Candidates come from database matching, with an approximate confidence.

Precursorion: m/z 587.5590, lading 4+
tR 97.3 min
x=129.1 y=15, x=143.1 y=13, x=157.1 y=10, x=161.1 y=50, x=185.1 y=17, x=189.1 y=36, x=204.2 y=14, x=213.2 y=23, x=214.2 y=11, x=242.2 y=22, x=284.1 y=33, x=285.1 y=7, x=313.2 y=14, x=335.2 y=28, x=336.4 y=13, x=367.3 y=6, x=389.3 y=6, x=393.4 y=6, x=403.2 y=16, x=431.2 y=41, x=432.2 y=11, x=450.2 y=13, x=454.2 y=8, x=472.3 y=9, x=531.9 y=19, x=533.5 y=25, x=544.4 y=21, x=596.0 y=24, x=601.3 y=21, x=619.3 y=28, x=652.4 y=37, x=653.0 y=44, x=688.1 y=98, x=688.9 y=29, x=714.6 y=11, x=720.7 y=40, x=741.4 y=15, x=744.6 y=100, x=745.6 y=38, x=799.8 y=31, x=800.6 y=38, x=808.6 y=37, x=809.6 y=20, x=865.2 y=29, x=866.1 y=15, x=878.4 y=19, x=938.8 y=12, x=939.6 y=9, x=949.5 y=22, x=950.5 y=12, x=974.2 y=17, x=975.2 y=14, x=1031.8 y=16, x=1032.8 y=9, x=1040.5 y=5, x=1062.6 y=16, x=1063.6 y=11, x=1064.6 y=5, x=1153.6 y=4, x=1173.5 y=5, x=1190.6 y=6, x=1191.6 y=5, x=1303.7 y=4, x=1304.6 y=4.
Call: TSPDAFIQLALQLAHYKDMGK
Confidence in the match: secure, 99%
Other candidates: none in contention
Modified residues: none | Monoisotopic mass: 2346.2042 Da | Precursor error: +1.1 ppm | Cleavages seen: 17 of 20 | Species: Mus musculus | Precursor neutral mass: 2346.207 Da
Matched peaks: 129.1 = y1-H2O+, 161.1 = a2+, 189.1 = b2+, 204.2 = y2+, 335.2 = y3+, 450.2 = y4+, 454.2 = b5-H2O+, 472.3 = b5+, 531.9 = y9++, 596.0 = y10++, 601.3 = b6-H2O+, 619.3 = b6+, 652.4 = y11++, 688.1 = y12++, 720.7 = y19+++, 741.4 = y6+, 744.6 = y13++, 808.6 = y14++, 865.2 = y15++, 878.4 = y7+, 938.8 = y16++, 949.5 = y8+, 950.5 = y8+ 13C, 974.2 = y17++, 1031.8 = y18++, 1062.6 = y9+, 1063.6 = y9+ 13C, 1173.5 = y10-NH3+, 1190.6 = y10+, 1191.6 = y10+ 13C, 1303.7 = y11+, 1304.6 = y11+ 13C

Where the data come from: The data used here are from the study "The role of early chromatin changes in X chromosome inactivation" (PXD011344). Organism(s): Mus musculus. Conditions of this sample: strain: TX1072 female embryonic stem cell line or derived clone; material: embryonic stem cell nuclear extract; extract: anti-FLAG immunoprecipitation, on-bead digest. Proteolysis was carried out with trypsin. MS/MS on Orbitrap Fusion, fragmentation by HCD. Low-resolution MS/MS; allow 0.5 m/z on fragment masses.